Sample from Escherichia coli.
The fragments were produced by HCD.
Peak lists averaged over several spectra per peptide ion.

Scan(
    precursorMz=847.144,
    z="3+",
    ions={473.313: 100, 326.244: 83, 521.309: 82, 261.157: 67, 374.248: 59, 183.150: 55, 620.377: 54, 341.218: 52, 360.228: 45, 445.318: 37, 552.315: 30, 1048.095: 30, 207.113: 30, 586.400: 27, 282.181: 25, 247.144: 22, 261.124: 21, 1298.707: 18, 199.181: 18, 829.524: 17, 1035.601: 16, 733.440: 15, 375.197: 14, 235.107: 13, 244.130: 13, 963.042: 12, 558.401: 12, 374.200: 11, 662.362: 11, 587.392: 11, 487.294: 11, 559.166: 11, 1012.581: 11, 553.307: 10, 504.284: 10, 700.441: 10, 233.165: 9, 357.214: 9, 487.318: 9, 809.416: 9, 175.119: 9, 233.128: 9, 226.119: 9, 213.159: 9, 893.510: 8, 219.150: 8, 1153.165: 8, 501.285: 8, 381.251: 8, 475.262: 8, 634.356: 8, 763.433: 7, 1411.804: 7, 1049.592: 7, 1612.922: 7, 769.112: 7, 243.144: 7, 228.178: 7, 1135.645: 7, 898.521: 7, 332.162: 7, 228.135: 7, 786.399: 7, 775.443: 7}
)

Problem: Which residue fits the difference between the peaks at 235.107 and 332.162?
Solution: It works out to 97.055, which fits proline (P) (residue mass 97.053).

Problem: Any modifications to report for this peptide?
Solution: No, there is none to report.

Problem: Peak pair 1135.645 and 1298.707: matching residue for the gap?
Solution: The match is tyrosine (Y): gap 163.062, residue mass 163.063.

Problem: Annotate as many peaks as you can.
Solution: 207.113 a2 | 228.135 y4(2+) | 235.107 b2 | 332.162 b3 | 341.218 y3 | 552.315 y5 | 769.112 y21(3+) | 893.510 y8 | 898.521 y16(2+) | 963.042 y17(2+) | 1012.581 y18(2+) | 1048.095 y19(2+) | 1135.645 y10 | 1153.165 y21(2+) | 1298.707 y11 | 1411.804 y12

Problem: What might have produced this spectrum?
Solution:
* AYPIAVEALSLIYNKDLLPNPPK 0.99